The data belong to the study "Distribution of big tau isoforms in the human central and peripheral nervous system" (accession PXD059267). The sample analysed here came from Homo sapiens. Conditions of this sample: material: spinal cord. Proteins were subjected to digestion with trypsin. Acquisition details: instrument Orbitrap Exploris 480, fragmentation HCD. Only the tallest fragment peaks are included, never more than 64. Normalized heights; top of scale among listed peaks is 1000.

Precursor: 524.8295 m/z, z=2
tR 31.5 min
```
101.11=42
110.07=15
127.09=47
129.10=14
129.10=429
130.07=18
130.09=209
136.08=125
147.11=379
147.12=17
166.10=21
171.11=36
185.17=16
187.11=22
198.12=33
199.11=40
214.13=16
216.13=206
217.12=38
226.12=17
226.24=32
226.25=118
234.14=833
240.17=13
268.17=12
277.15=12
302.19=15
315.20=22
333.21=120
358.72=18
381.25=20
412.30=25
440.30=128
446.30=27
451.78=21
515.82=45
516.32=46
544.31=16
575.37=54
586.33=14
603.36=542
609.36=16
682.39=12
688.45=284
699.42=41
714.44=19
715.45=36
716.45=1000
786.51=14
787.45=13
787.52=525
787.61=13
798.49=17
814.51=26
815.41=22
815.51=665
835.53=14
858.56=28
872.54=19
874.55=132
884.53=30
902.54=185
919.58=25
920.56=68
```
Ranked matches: {"[+57.0215]-LLRYLVSK": "75%"}
Peak labels: 101.11 (imm(K)) | 129.10 (y1-18) | 130.09 (y1-17) | 136.08 (imm(Y)) | 147.11 (y1) | 171.11 (b1) | 187.11 (int. VS) | 216.13 (y2-18) | 217.12 (y2-17) | 234.14 (y2) | 277.15 (int. YL) | 302.19 (b4(2+)) | 315.20 (y3-18) | 333.21 (y3) | 358.72 (b5(2+)) | 412.30 (a3) | 440.30 (b3) | 446.30 (y4) | 451.78 (b7(2+)) | 515.82 (precursor-18(2+)) | 516.32 (precursor-17(2+)) | 575.37 (a4) | 586.33 (b4-17) | 603.36 (b4) | 609.36 (y5) | 688.45 (a5) | 699.42 (b5-17) | 716.45 (b5) | 787.52 (a6) | 798.49 (b6-17) | 815.51 (b6) | 874.55 (a7) | 884.53 (b7-18) | 902.54 (b7)